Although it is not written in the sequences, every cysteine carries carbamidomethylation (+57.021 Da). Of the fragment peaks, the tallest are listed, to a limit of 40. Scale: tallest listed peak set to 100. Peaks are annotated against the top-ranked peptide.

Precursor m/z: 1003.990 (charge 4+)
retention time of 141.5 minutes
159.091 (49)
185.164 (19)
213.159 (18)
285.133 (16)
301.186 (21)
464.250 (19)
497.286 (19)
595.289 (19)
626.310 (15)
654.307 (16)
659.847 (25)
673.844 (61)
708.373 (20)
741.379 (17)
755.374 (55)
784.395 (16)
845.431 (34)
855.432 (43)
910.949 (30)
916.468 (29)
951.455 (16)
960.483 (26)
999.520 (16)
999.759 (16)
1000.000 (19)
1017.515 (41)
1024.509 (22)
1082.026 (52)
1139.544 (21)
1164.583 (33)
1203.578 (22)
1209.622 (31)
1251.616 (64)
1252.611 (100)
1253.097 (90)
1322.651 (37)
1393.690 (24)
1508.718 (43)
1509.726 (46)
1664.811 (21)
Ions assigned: y_3 (301.186) | y_4 (464.250) | y_5 (595.289) | y_6 (708.373) | y_7 (845.431) | y_8 (916.468) | y_9 (1017.515) | y_10 (1164.583) | y_11 (1251.616) | y_11(2+) (626.310) | y_12 (1322.651) | y_13 (1393.690) | y_14 (1508.718) | y_16 (1664.811) | b_2 (213.159) | b_4 (497.286) | b_7 (784.395) | b_8 (855.432) | b_12 (1209.622) | b_13(2+) (673.844) | b_14(2+) (755.374) | b_17(2+) (910.949) | b_18(2+) (960.483) | b_19(2+) (1024.509) | b_20(2+) (1082.026) | b_22(2+) (1203.578) | a_2 (185.164) | int. FH (285.133) | int. PVDVQD (654.307) | imm W (159.091) | y_14+i (1509.726)
Proposed peptide: VIFHTDAAPSLGHYPVDVQDWGVDAASFTAHLMYGPK
Certainty: very high
Alternatives: -
Calculated monoisotopic mass: 4011.9254 Da
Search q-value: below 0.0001
Species: Aquifex aeolicus
Precursor neutral mass: 4011.931 Da
Residues the ladder does not order: V1-I2, F3-H4, T5-A7, P9-G12, P15-D17, G35-K37

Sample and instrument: Derived from Aquifex aeolicus. Sample details: strain: VF5; material: cells; medium: SME mineral medium with thiosulfate under H2/CO2; time: late exponential phase; extract: total protein extract (5% SDS), S-Trap digestion. Enzyme used for proteolysis: trypsin. How were the spectra acquired? On Q Exactive, using HCD.